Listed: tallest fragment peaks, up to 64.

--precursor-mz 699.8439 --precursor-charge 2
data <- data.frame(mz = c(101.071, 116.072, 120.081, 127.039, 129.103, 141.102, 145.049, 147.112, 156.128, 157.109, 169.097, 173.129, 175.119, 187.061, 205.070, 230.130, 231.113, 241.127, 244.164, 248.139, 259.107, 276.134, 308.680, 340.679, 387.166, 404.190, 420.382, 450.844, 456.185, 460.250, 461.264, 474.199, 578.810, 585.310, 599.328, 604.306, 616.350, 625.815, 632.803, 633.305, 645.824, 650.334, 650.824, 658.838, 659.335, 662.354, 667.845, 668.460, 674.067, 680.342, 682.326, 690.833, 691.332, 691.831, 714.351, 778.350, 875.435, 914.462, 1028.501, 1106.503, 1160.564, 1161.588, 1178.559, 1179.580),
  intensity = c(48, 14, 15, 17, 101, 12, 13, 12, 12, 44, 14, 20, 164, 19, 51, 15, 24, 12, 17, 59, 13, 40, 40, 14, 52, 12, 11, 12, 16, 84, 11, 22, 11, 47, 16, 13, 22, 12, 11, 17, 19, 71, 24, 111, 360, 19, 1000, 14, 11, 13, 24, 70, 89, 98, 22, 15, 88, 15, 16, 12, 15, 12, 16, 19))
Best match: QFQSLDTTM[+15.9949]RR (very high)
Explained intensity: 56%
Source protein: Formimidoyltransferase-cyclodeaminase (FTCD, O95954)
Species: Homo sapiens
Measured neutral mass: 1397.673 Da
Assignments: 101.071 -> a1; 120.081 -> Imm-F; 157.109 -> y1-H2O; 175.119 -> y1; 248.139 -> a2; 259.107 -> b2-NH3; 276.134 -> b2; 308.680 -> y5-CH4SO²⁺; 340.679 -> y5²⁺; 387.166 -> b3-NH3; 404.190 -> b3; 474.199 -> b4-NH3; 604.306 -> b5; 616.350 -> y5-CH4SO; 667.845 -> precursor-CH4SO²⁺; 680.342 -> y5; 690.833 -> precursor-H2O²⁺; 691.332 -> precursor-NH3²⁺; 691.831 -> precursor-NH3²⁺ iso1; 778.350 -> y6-NH3; 1160.564 -> b10-CH4SO

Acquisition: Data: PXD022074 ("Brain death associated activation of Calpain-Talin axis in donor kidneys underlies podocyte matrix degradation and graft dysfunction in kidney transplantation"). The sample was sourced from Homo sapiens. Conditions of this sample: run type: fraction series; material: kidney cortex biopsy, pooled; fraction: gel slice 12. Enzymatic digestion was performed using trypsin. Acquisition was done on Q Exactive HF.